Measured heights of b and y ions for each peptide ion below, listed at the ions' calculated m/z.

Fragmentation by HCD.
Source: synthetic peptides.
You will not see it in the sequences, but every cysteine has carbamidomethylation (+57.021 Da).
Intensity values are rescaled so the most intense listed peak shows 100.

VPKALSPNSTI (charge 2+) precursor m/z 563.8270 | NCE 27
514.293, 100 y10++; 233.150, 85 y2
596.377, 81 b6; 509.345, 81 b5
894.504, 70 b9; 531.277, 68 y5
618.309, 64 y6; 807.472, 61 b8
132.102, 40 y1; 447.756, 39 b9++
995.552, 39 b10; 498.280, 38 b10++
1027.578, 34 y10; 930.525, 26 y9
404.240, 22 b8++; 197.128, 18 b2
396.261, 17 b4; 325.223, 14 b3
320.182, 11 y3; 731.393, 7 y7
347.218, 5 b7++; 693.429, 5 b7
802.430, 4 y8

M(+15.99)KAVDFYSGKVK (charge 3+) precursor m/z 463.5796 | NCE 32
518.330, 100 y5; 561.270, 32 b5
708.339, 27 b6; 431.298, 26 y4
681.393, 24 y6; 259.668, 11 y5++
246.181, 11 y2; 276.138, 9 b2
347.175, 9 b3; 446.243, 8 b4
341.200, 7 y6++; 147.113, 7 y1
374.276, 4 y3; 281.139, 4 b5++
828.461, 3 y7; 414.734, 3 y7++
943.488, 2 y8; 354.673, 2 b6++
557.301, 2 y10++; 472.248, 2 y8++
871.402, 1 b7; 216.152, 1 y4++
521.782, 1 y9++; 621.348, 1 y11++
479.721, 1 b8++; 1042.557, 1 y9
958.434, 1 b8; 1015.455, 1 b9
1113.594, 1 y10; 187.642, 1 y3++

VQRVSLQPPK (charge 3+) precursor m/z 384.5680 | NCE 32
341.218, 100 y3; 244.166, 58 y2
526.814, 25 y9++; 570.336, 20 b5
683.420, 17 b6; 342.214, 17 b6++
147.113, 10 y1; 384.235, 9 b3
462.785, 6 y8++; 669.393, 4 y6
811.478, 4 b7; 171.113, 3 y3++
228.134, 3 b2; 242.156, 2 b4++
192.621, 2 b3++; 285.672, 2 b5++
483.304, 2 b4; 469.277, 2 y4
582.361, 1 y5; 768.461, 1 y7
406.243, 1 b7++

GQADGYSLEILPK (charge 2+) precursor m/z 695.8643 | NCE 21
186.087, 100 b2; 244.166, 82 y2
1205.641, 74 y11; 799.492, 58 y7
1134.604, 46 y10; 257.124, 40 b3
357.250, 39 y3; 1019.577, 35 y9
1147.563, 23 b11; 592.236, 22 b6
372.151, 21 b4; 603.324, 17 y11++
962.556, 17 y8; 599.376, 16 y5
712.460, 16 y6; 1034.479, 14 b10
470.334, 11 y4; 429.173, 8 b5
679.268, 6 b7; 667.354, 5 y12++
792.352, 5 b8; 921.395, 5 b9
147.113, 3 y1; 1244.616, 1 b12
510.292, 1 y9++; 481.781, 1 y8++